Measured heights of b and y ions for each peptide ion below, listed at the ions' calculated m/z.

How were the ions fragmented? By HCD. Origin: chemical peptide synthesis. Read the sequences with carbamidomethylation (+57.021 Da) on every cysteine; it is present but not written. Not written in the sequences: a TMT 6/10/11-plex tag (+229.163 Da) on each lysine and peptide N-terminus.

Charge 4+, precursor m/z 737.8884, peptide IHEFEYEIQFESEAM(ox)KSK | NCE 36
mz 240.660 h 60 assignment b2^2
mz 305.182 h 260 assignment b3^2
mz 343.254 h 130 assignment b1
mz 376.276 h 140 assignment y1
mz 378.716 h 260 assignment b4^2
mz 410.786 h 70 assignment y3^2
mz 443.237 h 999 assignment b5^2
mz 463.308 h 100 assignment y2
mz 480.313 h 230 assignment b2
mz 484.304 h 70 assignment y4^2
mz 519.823 h 140 assignment y5^2
mz 524.769 h 430 assignment b6^2
mz 584.344 h 70 assignment y6^2
mz 589.290 h 689 assignment b7^2
mz 609.356 h 350 assignment b3
mz 627.860 h 270 assignment y7^2
mz 645.832 h 90 assignment b8^2
mz 692.381 h 260 assignment y8^2
mz 709.861 h 50 assignment b9^2
mz 756.424 h 190 assignment b4
mz 765.916 h 420 assignment y9^2
mz 820.566 h 30 assignment y3
mz 829.945 h 230 assignment y10^2
mz 885.467 h 460 assignment b5
mz 886.487 h 310 assignment y11^2
mz 951.008 h 40 assignment y12^2
mz 1032.540 h 20 assignment y13^2
mz 1038.638 h 20 assignment y5
mz 1048.530 h 160 assignment b6
mz 1177.573 h 360 assignment b7
mz 1290.657 h 90 assignment b8
mz 1418.715 h 20 assignment b9

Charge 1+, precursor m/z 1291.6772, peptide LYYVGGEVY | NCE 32
mz 343.254 h 400 assignment b1
mz 506.318 h 679 assignment b2
mz 623.304 h 10 assignment y6
mz 669.381 h 999 assignment b3
mz 768.449 h 519 assignment b4
mz 825.471 h 210 assignment b5
mz 882.492 h 170 assignment b6
mz 1011.535 h 529 assignment b7
mz 1110.603 h 180 assignment b8

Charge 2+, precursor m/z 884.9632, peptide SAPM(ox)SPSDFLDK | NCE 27
mz 317.202 h 235 assignment b1
mz 376.276 h 999 assignment y1
mz 388.239 h 940 assignment b2
mz 491.303 h 118 assignment y2
mz 604.387 h 59 assignment y3
mz 691.347 h 176 assignment y10^2
mz 719.360 h 176 assignment b5
mz 726.866 h 118 assignment y11^2
mz 751.455 h 411 assignment y4
mz 1018.471 h 176 assignment b8
mz 1050.567 h 235 assignment y7
mz 1137.599 h 59 assignment y8
mz 1381.687 h 118 assignment y10
mz 1393.651 h 118 assignment b11

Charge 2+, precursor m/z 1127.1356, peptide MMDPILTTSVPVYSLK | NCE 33
mz 361.211 h 130 assignment b1
mz 376.276 h 240 assignment y1
mz 489.360 h 70 assignment y2
mz 492.251 h 120 assignment b2
mz 576.392 h 90 assignment y3
mz 607.278 h 999 assignment b3
mz 739.455 h 90 assignment y4
mz 817.415 h 180 assignment b5
mz 930.499 h 120 assignment b6
mz 935.576 h 559 assignment y6
mz 1034.645 h 50 assignment y7
mz 1121.677 h 70 assignment y8
mz 1219.626 h 70 assignment b9
mz 1222.724 h 80 assignment y9
mz 1318.695 h 120 assignment b10
mz 1323.772 h 130 assignment y10
mz 1646.993 h 160 assignment y13

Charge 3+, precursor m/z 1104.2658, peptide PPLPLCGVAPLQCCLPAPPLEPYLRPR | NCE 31
mz 175.119 h 120 assignment y1
mz 272.172 h 170 assignment y2
mz 327.223 h 70 assignment b1
mz 401.240 h 609 assignment y6^2
mz 428.273 h 20 assignment y3
mz 465.761 h 40 assignment y7^2
mz 537.360 h 569 assignment b3
mz 619.356 h 470 assignment y10^2
mz 703.401 h 270 assignment y12^2
mz 704.420 h 90 assignment y5
mz 747.497 h 80 assignment b5
mz 759.943 h 90 assignment y13^2
mz 801.473 h 310 assignment y6
mz 839.958 h 60 assignment y14^2
mz 907.527 h 100 assignment b6
mz 919.974 h 60 assignment y15^2
mz 930.516 h 40 assignment y7
mz 964.549 h 110 assignment b7
mz 1063.617 h 330 assignment b8
mz 1089.072 h 160 assignment y18^2
mz 1124.590 h 90 assignment y19^2
mz 1134.654 h 999 assignment b9
mz 1140.652 h 60 assignment y9
mz 1202.635 h 70 assignment y21^2
mz 1237.705 h 200 assignment y10
mz 1282.650 h 70 assignment y22^2
mz 1344.791 h 130 assignment b11
mz 1387.719 h 509 assignment y24^2
mz 1405.795 h 300 assignment y12
mz 1444.261 h 50 assignment y25^2
mz 1472.850 h 60 assignment b12
mz 1492.787 h 270 assignment y26^2
mz 1520.313 h 40 assignment b25^2
mz 1568.839 h 60 assignment b26^2
mz 1905.995 h 50 assignment b15

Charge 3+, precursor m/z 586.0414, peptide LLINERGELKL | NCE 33
mz 132.102 h 60 assignment y1
mz 343.254 h 509 assignment b1
mz 456.338 h 500 assignment b2
mz 472.808 h 999 assignment y6^2
mz 484.808 h 739 assignment b6^2
mz 489.360 h 549 assignment y2
mz 513.319 h 90 assignment b7^2
mz 537.329 h 579 assignment y7^2
mz 569.422 h 509 assignment b3
mz 577.840 h 779 assignment b8^2
mz 594.351 h 180 assignment y8^2
mz 602.444 h 709 assignment y3
mz 650.893 h 360 assignment y9^2
mz 683.465 h 310 assignment b4
mz 707.435 h 909 assignment y10^2
mz 731.486 h 130 assignment y4
mz 788.508 h 669 assignment y5
mz 812.508 h 390 assignment b5